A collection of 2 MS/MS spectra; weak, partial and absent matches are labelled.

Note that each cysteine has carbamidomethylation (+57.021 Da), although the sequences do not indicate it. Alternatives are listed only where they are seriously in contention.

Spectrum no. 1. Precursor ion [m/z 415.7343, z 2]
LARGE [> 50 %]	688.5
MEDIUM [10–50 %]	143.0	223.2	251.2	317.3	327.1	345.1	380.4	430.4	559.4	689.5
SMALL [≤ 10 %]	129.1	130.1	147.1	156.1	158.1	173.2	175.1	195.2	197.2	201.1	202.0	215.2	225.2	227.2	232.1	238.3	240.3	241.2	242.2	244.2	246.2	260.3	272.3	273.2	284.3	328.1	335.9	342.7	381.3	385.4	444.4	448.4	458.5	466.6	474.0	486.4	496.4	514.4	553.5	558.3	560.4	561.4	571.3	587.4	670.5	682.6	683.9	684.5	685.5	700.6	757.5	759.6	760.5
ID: AAEEIGIK 98%
Fragment assignments: 143.0 [b_2]; 147.1 [y_1]; 260.3 [y_2]; 272.3 [b_3]; 317.3 [y_3]; 345.1 [y_6²⁺]; 380.4 [y_7²⁺]; 430.4 [y_4]; 486.4 [a_5]; 496.4 [b_5-H2O]; 514.4 [b_5]; 553.5 [b_6-H2O]; 559.4 [y_5]; 560.4 [y_5 iso1]; 571.3 [b_6]; 670.5 [y_6-H2O]; 684.5 [b_7]; 685.5 [b_7 iso1]; 688.5 [y_6]; 689.5 [y_6 iso1]; 759.6 [y_7]; 760.5 [y_7 iso1]

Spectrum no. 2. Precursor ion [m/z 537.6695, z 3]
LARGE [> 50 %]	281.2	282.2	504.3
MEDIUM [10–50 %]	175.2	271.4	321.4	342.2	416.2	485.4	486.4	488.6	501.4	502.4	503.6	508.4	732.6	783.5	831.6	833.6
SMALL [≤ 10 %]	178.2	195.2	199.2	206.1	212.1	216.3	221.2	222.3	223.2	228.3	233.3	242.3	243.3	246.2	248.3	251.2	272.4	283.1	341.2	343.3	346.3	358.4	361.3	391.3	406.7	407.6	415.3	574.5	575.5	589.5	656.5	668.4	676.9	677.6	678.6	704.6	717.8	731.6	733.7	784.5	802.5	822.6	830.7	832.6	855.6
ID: no reliable match

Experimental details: Species: Homo sapiens. BioID proximity biotinylation was used to map the in-cell neighbours of the invadopodia protein Tks5 in MDA-MB-231 breast cancer cells seeded on gelatin. Biotinylated proteins captured from cells expressing full-length Tks5-BirA*, PX-domain-deleted Tks5-BirA* (short form, not localized to invadopodia) or BirA* alone were compared by label-free quantification, with biological duplicates each injected three times. The digestion used trypsin. Tandem mass spectra were obtained on LTQ Orbitrap Velos. Fragment masses are of low resolution, good to about 0.5 m/z.